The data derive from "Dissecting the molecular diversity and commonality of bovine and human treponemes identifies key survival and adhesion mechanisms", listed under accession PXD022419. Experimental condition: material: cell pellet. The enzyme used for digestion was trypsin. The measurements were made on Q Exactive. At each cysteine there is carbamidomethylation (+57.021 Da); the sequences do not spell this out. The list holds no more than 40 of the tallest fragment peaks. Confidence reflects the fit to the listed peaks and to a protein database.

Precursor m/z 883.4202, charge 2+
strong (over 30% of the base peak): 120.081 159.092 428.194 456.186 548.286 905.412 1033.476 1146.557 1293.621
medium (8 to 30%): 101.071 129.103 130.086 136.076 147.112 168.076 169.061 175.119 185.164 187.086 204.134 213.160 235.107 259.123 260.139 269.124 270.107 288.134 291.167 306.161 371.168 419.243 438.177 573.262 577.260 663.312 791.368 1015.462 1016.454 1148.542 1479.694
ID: QGTWFLQNQDELMR
Assignment confidence: 99%
PTMs: none | Chemical formula: C77H116N22O24S | Monoisotopic mass: 1764.8254 Da | Bond coverage: 11 of 13 | Residues whose order the peaks leave open: Q1-T3
What each peak is:
- 175.12: y1
- 306.16: y2
- 419.24: y3
- 548.29: y4
- 663.31: y5
- 791.37: y6
- 905.41: y7
- 1033.48: y8
- 1146.56: y9
- 1293.62: y10
- 1479.69: y11
- 1015.46: y8-H2O
- 1016.45: y8-NH3
- 168.08: b2-H2O
- 169.06: b2-NH3
- 269.12: b3-H2O
- 270.11: b3-NH3
- 456.19: b4-NH3
- 101.07: a1
- 260.14: internal-TW-CO
- 288.13: internal-TW
- 371.17: internal-QNQ
- 120.08: imm F
- 159.09: imm W